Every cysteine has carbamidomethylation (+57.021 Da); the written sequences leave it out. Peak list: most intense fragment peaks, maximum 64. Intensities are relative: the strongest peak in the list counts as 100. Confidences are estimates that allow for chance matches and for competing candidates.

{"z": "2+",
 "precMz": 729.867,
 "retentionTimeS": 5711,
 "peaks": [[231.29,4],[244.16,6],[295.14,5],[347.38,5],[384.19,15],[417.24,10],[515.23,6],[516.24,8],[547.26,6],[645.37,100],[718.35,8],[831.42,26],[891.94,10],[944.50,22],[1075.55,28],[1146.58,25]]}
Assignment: SPQAMIDEAVQAAK, probability 90%
Mods: none
Calculated mass: 1457.7184 Da
Intensity explained: 48%
Cleavages seen: 5 of 13
Neutral mass: 1457.719 Da
Order not fixed by the main ion series: S1-Q3, D7-V10, Q11-K14
Fragment annotation: y4 (417.24); y8 (831.42); y9 (944.50); y10 (1075.55); y11 (1146.58); b4 (384.19); b5 (515.23); b3-H2O (295.14)

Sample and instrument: Source species: Salmonella enterica subsp. enterica serovar Typhimurium str. 14028S. Sample details: strain: 14028s (NCTC 12023); genotype: wild type; material: whole cell lysate; treatment: growth temperature 20 °C; medium: LB medium. Proteins were proteolysed with trypsin. Instrument used: Q Exactive.